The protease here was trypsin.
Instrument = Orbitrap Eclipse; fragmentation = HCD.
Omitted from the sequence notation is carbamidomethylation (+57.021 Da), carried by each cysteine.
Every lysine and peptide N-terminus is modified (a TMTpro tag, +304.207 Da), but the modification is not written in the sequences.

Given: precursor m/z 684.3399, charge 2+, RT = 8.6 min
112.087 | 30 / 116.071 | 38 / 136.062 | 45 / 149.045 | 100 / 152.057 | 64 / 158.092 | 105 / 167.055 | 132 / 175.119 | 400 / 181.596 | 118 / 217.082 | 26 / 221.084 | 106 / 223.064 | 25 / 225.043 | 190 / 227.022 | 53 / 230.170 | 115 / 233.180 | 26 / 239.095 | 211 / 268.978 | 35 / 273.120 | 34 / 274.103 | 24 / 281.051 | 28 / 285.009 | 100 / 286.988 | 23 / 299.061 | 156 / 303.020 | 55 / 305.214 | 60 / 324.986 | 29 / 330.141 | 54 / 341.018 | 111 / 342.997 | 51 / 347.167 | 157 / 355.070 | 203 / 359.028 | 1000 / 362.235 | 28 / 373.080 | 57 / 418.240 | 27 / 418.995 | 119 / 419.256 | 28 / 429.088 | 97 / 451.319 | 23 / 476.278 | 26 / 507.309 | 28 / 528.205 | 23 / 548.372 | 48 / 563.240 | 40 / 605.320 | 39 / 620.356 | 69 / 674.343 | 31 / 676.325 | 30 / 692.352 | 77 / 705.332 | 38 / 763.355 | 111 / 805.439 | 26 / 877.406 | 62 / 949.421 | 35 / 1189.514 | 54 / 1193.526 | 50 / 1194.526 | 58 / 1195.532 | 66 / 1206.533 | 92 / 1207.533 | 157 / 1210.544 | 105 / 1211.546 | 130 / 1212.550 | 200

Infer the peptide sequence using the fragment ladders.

The precursor is at m/z 684.3399, its charge is 2+, and its neutral mass is 1366.665 Da.

The y-ion series, read from the C-terminus, with a start of 19.018 (water plus a proton):
y1 175.119: +156.101 = R
y3 347.167: +172.048 = a gap consistent with D + G
y5 563.240: +216.073 = a gap consistent with D + T, or E + S
y6 676.325: +113.085 = L/I
y7 763.355: +87.030 = S
y ion 949.421: +186.066 = a gap consistent with W, or A + D, or E + G
From the final y ion to the whole peptide (MH+): 418.25 = N with the terminal +304.21

Starting from a proton (1.007), the b series reads from the N-terminus:
b1 419.256: +418.249 = N with the terminal +304.21
b2 476.278: +57.022 = G
b3 605.320: +129.042 = E
b4 692.352: +87.032 = S
b5 805.439: +113.087 = L/I

So far the sequence reads NGESL{216.073}{172.048}R, with masses in place of the unread parts. I and L are not distinguished.

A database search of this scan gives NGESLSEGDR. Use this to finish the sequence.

SE accounts for the 216.073 gap (calc. 216.075).
GD accounts for the 172.048 gap (calc. 172.048).
Peptide mass: 1366.665 Da (calculated).

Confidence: 0.99
Fragment matches: 175.119 (y1), 347.167 (y3), 563.240 (y5), 676.325 (y6), 763.355 (y7), 949.421 (y9), 419.256 (b1), 476.278 (b2), 605.320 (b3), 692.352 (b4), 805.439 (b5), 158.092 (y1-NH3), 273.120 (y2-NH3), 330.141 (y3-NH3), 674.343 (b4-H2O), 274.103 (internal GES), 112.087 (Imm-R-NH3), 305.214 (intact tag)